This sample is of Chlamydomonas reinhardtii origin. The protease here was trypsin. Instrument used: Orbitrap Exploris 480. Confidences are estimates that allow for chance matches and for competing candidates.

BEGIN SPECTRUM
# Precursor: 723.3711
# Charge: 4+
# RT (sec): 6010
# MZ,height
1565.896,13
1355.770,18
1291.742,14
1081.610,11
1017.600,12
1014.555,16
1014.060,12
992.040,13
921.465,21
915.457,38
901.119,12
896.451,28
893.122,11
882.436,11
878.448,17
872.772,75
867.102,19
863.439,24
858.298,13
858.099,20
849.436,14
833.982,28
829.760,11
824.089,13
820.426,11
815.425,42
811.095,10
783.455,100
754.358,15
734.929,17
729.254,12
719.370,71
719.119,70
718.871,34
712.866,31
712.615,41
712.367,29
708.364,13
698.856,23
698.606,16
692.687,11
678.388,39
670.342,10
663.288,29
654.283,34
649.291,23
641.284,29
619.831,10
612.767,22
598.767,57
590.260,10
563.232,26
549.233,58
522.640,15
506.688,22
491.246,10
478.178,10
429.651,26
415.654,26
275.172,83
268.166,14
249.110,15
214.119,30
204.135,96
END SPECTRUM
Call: VNSDFQEPGLVTPLGTLLRPLNSEAGK with a calcium ion in place of two protons (+37.947 Da) (unlocalised) (40%)
Measured neutral mass: 2889.455 Da
Ion assignments: y15(2+) at 783.455; y2 at 204.135; y3 at 275.172; prec-17(4+) 13C at 719.370; prec-17(4+) at 719.119; y8 at 815.425; y13(2+) at 678.388; prec-18(4+) at 718.871; b2 at 214.119; y16(2+) at 833.982; y26(4+) 13C at 698.856; y13 at 1355.770; y14(2+) at 734.929; y26(4+) at 698.606; y15(3+) at 522.640; int PGL at 268.166; y15 at 1565.896; b7 at 858.298; b6 at 729.254; y25(3+) at 893.122; y21(2+) at 1081.610; y5 at 491.246